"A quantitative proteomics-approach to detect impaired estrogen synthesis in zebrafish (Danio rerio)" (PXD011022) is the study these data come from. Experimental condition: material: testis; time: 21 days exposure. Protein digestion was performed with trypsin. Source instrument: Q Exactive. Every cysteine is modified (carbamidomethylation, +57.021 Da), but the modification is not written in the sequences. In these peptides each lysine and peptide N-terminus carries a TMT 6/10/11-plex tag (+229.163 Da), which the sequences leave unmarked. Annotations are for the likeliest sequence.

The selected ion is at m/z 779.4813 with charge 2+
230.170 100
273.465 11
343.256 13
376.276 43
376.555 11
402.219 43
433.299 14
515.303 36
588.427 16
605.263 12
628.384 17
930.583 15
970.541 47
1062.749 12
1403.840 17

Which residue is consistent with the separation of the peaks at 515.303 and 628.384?
With a residue mass of 113.084, leucine or isoleucine (L/I) matches the gap of 113.081.

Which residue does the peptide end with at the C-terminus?
Lysine, i.e. K.

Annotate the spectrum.
376.276 [y1] | 588.427 [y3] | 930.583 [y7] | 402.219 [b2] | 515.303 [b3] | 628.384 [b4] | 970.541 [b8] | 230.170 [tag ion]

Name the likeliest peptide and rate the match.
GDLIGGLDIVK
Estimated probability: 0.99

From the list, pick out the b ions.
b2, b3, b4 and b8.

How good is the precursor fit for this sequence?
m/z calculated: 779.4844. Resulting error: -4.0 ppm.